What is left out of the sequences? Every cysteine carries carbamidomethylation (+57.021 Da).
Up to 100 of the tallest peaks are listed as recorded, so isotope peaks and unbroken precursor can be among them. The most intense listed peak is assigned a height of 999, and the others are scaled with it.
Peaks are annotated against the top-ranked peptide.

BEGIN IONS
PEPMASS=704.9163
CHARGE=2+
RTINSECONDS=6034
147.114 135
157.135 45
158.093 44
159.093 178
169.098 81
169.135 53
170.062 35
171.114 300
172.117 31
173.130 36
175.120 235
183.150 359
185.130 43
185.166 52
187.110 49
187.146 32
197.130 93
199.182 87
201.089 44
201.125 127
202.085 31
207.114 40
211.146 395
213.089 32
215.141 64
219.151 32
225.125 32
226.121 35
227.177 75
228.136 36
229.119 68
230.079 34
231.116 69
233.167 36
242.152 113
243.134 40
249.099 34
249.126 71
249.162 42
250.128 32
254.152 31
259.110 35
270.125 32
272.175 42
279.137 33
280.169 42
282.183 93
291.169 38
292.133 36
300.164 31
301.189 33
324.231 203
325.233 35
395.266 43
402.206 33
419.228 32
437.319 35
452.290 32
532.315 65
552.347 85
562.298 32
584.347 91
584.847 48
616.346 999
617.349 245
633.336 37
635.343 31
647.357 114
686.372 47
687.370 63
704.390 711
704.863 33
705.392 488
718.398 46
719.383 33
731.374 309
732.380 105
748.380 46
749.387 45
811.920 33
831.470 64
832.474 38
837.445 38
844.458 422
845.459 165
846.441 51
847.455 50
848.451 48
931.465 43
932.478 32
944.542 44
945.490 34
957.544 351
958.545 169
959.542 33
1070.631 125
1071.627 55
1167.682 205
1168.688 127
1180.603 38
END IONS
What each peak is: y1 +R at 175.120, y6 at 616.346, y7 +D at 731.374, y8 +L at 844.458, y9 +L at 957.544, y10 +L at 1070.631, y11 +P at 1167.682, y11^2 at 584.347, b2 +VA at 171.114, b3 +A at 242.152, b5 +PL at 452.290, y1-NH3 at 158.093, internal-AP at 169.098, internal-PL-CO at 183.150, internal-SV at 187.110, internal-LL-CO at 199.182, internal-LD-CO at 201.125, internal-PL at 211.146, internal-DP at 213.089, internal-LL at 227.177, internal-LD at 229.119, internal-APL at 282.183, internal-PLL at 324.231, internal-APLL at 395.266, internal-PLLL at 437.319, internal-PLLLD at 552.347, b2+i at 172.117, internal-PLL+i at 325.233, y11^2+i at 584.847, y6+i at 617.349, y7+i at 732.380, y8+i at 845.459, y9+i at 958.545, y9+2i at 959.542, y10+i at 1071.627, y11+i at 1168.688
Likeliest peptide: VAAPLLLDPASSVR, secure, 99%
Mods: none
Monoisotopic mass: 1407.8086 Da
Matched intensity: 59%
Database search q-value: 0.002
Protein match: 71 kDa protein (100620062, F6LXF5)
Protein positions: 79-92
Organism: Bombyx mori
Precursor neutral mass: 1407.818 Da
Order taken from the database: V1-A2, P9-V13

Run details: Source species: Bombyx mori. The sample: material: whole animal; time: egg, freshly laid (white); stage: egg. Digestion: trypsin. Mass spectrometer: Orbitrap Exploris 480. Fragmentation method: HCD.